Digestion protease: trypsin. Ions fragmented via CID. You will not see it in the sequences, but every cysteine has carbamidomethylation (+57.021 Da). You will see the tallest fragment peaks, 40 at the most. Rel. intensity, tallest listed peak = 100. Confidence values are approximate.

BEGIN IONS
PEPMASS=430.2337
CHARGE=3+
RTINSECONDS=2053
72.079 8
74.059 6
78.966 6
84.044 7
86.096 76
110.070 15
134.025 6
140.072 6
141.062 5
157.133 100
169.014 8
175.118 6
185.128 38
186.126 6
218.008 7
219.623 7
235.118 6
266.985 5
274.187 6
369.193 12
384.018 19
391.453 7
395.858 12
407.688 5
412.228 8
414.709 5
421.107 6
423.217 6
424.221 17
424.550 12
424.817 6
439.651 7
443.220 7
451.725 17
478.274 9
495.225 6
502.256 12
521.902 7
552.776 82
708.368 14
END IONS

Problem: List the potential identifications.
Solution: ALTTGHTEGFVR - probable, 90%

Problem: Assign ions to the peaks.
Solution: a2 157.133, y10++ 552.776, imm L/I 86.096, b2 185.128, precursor-H2O+++ 424.221, y8++ 451.725, imm H 110.070, y6 708.368, precursor-NH3+++ 424.550, y9++ 502.256, y4 478.274, imm V 72.079, y8-NH3++ 443.220, imm E-H2O 84.044, imm T 74.059, y7++ 423.217, y1 175.118, y2 274.187, y7-NH3++ 414.709